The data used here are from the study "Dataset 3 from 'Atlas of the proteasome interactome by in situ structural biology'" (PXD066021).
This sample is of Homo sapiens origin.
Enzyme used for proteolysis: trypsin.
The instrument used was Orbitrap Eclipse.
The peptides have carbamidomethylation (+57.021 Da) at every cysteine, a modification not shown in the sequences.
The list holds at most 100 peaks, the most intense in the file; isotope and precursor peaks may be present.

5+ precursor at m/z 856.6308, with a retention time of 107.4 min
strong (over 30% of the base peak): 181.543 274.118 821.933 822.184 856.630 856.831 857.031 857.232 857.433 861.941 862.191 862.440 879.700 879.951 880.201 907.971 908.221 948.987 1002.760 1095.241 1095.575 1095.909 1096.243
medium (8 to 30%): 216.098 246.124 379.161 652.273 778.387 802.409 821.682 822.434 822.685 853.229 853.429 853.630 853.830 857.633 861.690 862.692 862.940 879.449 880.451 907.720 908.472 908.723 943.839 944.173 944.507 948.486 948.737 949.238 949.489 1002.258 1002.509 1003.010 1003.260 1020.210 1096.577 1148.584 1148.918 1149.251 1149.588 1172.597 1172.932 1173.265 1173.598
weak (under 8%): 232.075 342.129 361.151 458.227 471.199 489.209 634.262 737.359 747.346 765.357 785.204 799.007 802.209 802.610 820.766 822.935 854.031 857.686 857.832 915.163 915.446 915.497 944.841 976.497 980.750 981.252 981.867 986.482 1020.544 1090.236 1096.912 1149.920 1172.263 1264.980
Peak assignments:
y7: 778.387
y8: 915.446
y8^2: 458.227
y9: 986.482
y14^2: 737.359
y27^3: 943.839
y31^3: 1095.241
y32^3: 1148.584
y33^3: 1172.263
b2: 274.118
b3: 361.151
b4: 489.209
b5: 652.273
b6: 765.357
y16-H2O^2: 853.429
b4-H2O: 471.199
b5-H2O: 634.262
b6-H2O: 747.346
a2: 246.124
p-NH3^5: 853.229
p^5: 856.630
int PED: 342.129
int SQY: 379.161
p^5 13C: 856.831
p^5 13C2: 857.031
p^5 13C3: 857.232
y27^3 13C: 944.173
y27^3 13C2: 944.507
y27^3 13C3: 944.841
y31^3 13C: 1095.575
y31^3 13C2: 1095.909
y31^3 13C3: 1096.243
y32^3 13C: 1148.918
y32^3 13C2: 1149.251
y32^3 13C3: 1149.588
y33^3 13C: 1172.597
y33^3 13C2: 1172.932
y33^3 13C3: 1173.265
Likeliest peptide: SWSQYLACPEDISGLLHSITLLAHLTSDAIAHGATTCLR (0.99)
Modifications: only the fixed ones
Calculated mass: 4278.1202 Da
Mass error: -0.6 ppm
Intensity explained: 41%
Bonds covered: 12 of 38
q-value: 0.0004
Organism: Homo sapiens
Measured neutral mass: 4278.118 Da